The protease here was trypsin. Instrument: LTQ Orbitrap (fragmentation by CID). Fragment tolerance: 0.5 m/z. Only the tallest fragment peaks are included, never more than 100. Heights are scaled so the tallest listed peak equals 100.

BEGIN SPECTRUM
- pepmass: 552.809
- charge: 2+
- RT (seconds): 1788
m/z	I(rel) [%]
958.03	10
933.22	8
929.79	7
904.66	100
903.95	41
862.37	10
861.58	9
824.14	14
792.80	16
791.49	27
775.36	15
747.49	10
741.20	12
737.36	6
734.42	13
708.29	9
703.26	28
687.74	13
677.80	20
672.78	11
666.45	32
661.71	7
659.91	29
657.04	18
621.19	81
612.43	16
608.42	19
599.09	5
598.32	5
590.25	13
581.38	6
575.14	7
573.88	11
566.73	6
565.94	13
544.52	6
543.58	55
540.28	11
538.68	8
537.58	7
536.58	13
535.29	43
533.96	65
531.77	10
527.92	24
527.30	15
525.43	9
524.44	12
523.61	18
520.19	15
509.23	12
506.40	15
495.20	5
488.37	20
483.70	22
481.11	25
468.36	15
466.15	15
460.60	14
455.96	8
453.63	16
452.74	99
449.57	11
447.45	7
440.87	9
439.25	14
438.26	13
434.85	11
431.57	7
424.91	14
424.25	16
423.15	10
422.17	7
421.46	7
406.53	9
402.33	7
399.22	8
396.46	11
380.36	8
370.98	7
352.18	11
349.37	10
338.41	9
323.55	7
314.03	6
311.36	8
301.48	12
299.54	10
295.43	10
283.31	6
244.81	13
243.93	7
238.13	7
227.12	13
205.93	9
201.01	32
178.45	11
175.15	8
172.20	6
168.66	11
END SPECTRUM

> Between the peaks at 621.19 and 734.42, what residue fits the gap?
That is a gap of 113.23, so it matches leucine or isoleucine (L/I) (residue mass 113.08).

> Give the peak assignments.
175.15 [y1 +R] | 506.40 [y4 +PAY] | 621.19 [y5 +D] | 311.36 [y5^2+] | 734.42 [y6 +L] | 791.49 [y7 +G] | 904.66 [y8 +L] | 452.74 [y8^2+] | 201.01 [b2 +TV] | 314.03 [b3 +L] | 581.38 [b6-18] | 543.58 [prec-18^2+]

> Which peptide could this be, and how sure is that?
{"TVLGLDPAYR": 0.99}

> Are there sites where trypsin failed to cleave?
No.

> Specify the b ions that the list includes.
b2 and b3.